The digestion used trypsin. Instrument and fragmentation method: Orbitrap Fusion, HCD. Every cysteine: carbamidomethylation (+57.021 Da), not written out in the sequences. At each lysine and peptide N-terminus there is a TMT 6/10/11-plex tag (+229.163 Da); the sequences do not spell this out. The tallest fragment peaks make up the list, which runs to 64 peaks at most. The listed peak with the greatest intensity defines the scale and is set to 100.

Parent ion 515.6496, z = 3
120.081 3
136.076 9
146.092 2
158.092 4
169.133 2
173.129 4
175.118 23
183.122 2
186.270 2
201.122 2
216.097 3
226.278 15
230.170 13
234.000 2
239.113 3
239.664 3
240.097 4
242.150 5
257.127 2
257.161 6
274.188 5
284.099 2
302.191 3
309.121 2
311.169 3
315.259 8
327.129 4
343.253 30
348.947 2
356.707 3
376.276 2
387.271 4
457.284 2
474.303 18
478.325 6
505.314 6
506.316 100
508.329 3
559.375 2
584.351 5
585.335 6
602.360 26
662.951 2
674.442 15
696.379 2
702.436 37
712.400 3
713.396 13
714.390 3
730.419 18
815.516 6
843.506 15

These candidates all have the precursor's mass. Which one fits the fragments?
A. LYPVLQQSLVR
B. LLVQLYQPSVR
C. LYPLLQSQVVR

Answer: A
b and y ions with a match: 11 for A, 3 for B and 4 for C.

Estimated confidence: 99%
Peak labels:
175.118	y1 +R
274.188	y2 +V
387.271	y3 +L
474.303	y4 +S
602.360	y5 +Q
730.419	y6 +Q
843.506	y7 +L
343.253	b1 +L
506.316	b2 +Y
702.436	b4 +PV
815.516	b5 +L
158.092	y1-NH3
257.161	y2-NH3
584.351	y5-H2O
585.335	y5-NH3
712.400	y6-H2O
713.396	y6-NH3
356.707	y6-H2O++
315.259	a1
478.325	a2
674.442	a4
173.129	SL-CO internal
201.122	SL internal
216.097	QS internal
242.150	LQ internal
136.076	imm Y
230.170	tag ion